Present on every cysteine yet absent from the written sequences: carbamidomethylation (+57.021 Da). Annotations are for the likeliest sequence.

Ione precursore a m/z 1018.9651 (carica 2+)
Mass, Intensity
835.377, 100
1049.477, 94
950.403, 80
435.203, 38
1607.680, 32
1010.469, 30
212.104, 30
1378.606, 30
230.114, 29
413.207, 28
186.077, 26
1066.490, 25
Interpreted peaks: 212.104 = b_2-H2O, 230.114 = b_2, 413.207 = b_4-NH3, 435.203 = y_3, 835.377 = y_7, 950.403 = y_8, 1010.469 = precursor-NH3^2, 1049.477 = y_9, 1378.606 = y_12, 1607.680 = y_15
Suggested sequence: QTVTGGDSEIVDGFN[-17.0265]VCQK 35%
Precursor neutral mass: 2035.916 Da

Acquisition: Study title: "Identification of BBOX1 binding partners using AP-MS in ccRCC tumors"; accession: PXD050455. Derived from Homo sapiens. Recorded for this sample: material: cell-derived xenograft tumor; extract: HA-agarose immunoprecipitate, tryptic digest. The peptides come from proteins digested with trypsin. Mass spectrometer Q Exactive HF, fragmentation HCD.